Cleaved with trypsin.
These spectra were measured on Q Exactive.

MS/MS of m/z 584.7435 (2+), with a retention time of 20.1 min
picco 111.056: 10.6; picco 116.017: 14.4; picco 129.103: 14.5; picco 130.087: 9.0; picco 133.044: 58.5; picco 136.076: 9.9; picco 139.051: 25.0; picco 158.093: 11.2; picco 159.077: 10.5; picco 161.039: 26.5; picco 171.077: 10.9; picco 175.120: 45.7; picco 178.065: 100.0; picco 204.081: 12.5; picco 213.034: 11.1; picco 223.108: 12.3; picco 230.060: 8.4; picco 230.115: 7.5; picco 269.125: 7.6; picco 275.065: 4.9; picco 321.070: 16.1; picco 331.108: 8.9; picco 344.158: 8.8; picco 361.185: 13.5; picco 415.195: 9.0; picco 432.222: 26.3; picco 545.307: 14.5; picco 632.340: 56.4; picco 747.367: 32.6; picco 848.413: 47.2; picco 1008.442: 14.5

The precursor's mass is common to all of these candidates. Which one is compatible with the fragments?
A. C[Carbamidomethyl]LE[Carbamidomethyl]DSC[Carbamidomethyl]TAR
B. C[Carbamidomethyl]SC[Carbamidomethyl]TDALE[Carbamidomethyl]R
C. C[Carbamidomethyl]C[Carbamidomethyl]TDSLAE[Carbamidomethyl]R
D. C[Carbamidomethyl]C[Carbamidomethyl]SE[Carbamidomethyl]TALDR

C, sequence C[Carbamidomethyl]C[Carbamidomethyl]TDSLAE[Carbamidomethyl]R.

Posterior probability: 0.90
Assigned peaks: y1 = 175.120, y2 = 361.185, y3 = 432.222, y4 = 545.307, y5 = 632.340, y6 = 747.367, y7 = 848.413, y8 = 1008.442, b2 = 321.070, y1-NH3 = 158.093, y2-NH3 = 344.158, y3-NH3 = 415.195, a1 = 133.044